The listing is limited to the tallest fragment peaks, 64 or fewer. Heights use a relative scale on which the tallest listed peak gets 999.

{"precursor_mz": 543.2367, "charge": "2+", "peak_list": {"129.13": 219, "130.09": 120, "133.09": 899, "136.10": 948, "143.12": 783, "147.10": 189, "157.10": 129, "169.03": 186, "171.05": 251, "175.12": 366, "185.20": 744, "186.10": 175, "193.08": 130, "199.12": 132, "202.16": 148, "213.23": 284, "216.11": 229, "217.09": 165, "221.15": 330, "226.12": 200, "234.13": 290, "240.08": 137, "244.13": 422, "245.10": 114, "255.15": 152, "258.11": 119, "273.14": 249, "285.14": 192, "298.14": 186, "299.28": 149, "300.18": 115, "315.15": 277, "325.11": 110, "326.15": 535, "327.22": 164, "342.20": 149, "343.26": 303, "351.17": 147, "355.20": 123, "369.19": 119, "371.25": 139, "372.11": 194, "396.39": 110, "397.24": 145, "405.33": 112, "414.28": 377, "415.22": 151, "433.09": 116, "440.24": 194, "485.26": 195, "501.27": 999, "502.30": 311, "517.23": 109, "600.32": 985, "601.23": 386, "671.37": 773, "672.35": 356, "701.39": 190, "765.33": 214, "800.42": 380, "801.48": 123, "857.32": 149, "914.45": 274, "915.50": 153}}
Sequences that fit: {"(ac)-KGGEASTAS(ph)R": "70%", "K(ac)GGEASTAS(ph)R": "20%"}
Protein: Huntingtin (Htt, P51111); Position in protein: 1173-1182; Taxon: Rattus norvegicus
Explained peaks for the first candidate: 143.12 [a1+], 157.10 [y1-H2O+], 171.05 [b1+], 175.12 [y1+], 244.13 [y2-H3PO4+], 285.14 [b3+], 315.15 [y3-H3PO4+], 325.11 [y2-NH3+], 342.20 [y2+], 397.24 [b4-NH3+], 414.28 [b4+], 485.26 [b5+], 601.23 [y5+]

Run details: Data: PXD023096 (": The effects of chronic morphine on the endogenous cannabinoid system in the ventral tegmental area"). The origin of the sample is Rattus norvegicus. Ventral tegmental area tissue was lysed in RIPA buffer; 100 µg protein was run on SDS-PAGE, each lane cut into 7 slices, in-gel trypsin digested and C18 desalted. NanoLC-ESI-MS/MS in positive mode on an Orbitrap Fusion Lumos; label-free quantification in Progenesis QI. Conditions of this sample: strain: Sprague Dawley; material: ventral tegmental area tissue; extract: RIPA lysate, SDS-PAGE in-gel trypsin digest. Instrument = Orbitrap Fusion Lumos. Expect fragment mass errors of up to 0.5 m/z.